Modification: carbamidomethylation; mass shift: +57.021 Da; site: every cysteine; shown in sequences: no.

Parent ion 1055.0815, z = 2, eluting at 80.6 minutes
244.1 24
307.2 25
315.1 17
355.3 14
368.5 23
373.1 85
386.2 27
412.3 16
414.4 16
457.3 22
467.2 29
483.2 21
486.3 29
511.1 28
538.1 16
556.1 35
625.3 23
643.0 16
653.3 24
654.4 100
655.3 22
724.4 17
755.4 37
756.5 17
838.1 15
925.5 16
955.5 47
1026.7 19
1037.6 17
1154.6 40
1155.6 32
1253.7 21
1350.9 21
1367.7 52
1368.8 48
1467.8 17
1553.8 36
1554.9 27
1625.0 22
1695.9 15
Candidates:
1) TAAVAAASVNVQATVTPALPEK: 98%
Modified residues: none
Molecular formula: C92H157N25O31
Intensity explained: 76%
Protein: Vitellogenin 4 precursor (vtg4, A0A8M1NAN4)
Residues: 806-827
Taxon: Danio rerio
Neutral mass: 2108.148 Da
Peptide ends: one end was not made by the enzyme
Ions assigned: 654.4 y6 | 373.1 y3 | 1367.7 y13 | 1368.8 y13+i | 955.5 y9 or b11 | 1154.6 y11 | 755.4 y7 | 1553.8 y15 | 556.1 b7 | 1155.6 y11+i | 486.3 y4 | 467.2 b6-H2O | 1554.9 y15+i | 386.2 a5 | 244.1 b3 | 625.3 b8-H2O | 655.3 y6+i | 457.3 a6 | 1625.0 y16 | 1253.7 y12 | 1026.7 y10 | 724.4 b9-H2O | 756.5 y7+i | 315.1 a4 | 1695.9 y17 | 355.3 y3-H2O

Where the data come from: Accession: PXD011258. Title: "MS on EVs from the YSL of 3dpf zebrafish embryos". The sample derives from Danio rerio. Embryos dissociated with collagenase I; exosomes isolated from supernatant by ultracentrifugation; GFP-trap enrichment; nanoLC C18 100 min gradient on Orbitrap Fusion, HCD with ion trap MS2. The sample: material: extracellular vesicles. enzyme=trypsin. Measured on LTQ Orbitrap (HCD). Fragment tolerance: 0.5 m/z.